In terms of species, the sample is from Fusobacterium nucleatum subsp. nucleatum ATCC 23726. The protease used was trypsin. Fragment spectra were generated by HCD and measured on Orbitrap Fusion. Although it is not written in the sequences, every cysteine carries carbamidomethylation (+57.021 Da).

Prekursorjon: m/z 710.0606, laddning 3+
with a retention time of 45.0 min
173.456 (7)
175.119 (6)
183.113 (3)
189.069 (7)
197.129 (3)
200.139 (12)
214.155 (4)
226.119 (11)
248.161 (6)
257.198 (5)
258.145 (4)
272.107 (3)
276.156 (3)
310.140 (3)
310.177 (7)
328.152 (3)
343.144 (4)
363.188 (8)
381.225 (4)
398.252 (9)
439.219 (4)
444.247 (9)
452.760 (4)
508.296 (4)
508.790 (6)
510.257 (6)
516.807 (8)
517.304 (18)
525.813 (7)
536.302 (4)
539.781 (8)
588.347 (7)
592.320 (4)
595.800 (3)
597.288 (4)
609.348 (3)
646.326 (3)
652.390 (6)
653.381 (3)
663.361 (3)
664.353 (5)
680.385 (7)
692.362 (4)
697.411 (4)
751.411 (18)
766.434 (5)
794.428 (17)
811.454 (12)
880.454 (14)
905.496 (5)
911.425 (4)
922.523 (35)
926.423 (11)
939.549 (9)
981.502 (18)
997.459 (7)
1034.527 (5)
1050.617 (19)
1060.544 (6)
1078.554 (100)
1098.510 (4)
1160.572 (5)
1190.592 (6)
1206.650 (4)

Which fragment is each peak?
[(175.12, "y1"), (214.16, "a2"), (257.20, "internal KK"), (310.14, "internal PTE-H2O"), (328.15, "internal PTE"), (381.23, "b3-NH3"), (398.25, "b3"), (452.76, "b8-H2O(2+)"), (516.81, "b9-H2O(2+)"), (525.81, "b9(2+)"), (539.78, "y9(2+)"), (588.35, "y5"), (592.32, "b5-NH3"), (609.35, "b5"), (652.39, "a6"), (663.36, "b6-NH3"), (680.39, "b6"), (751.41, "y6"), (766.43, "a7"), (794.43, "b7"), (880.45, "y7"), (905.50, "b8-NH3"), (922.52, "b8"), (981.50, "y8"), (1050.62, "b9"), (1060.54, "y9-H2O"), (1078.55, "y9"), (1206.65, "y10")]

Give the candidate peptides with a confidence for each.
QIRPNANKKPTEYATQLR, probability 99%
Another precursor seems to contribute: MGMTAGTSQNEYK, charge 2, m/z 709.31; its peaks: b2 189.07, y2 310.18, y3 439.22, y8 926.42, y9 997.46, y10 1098.51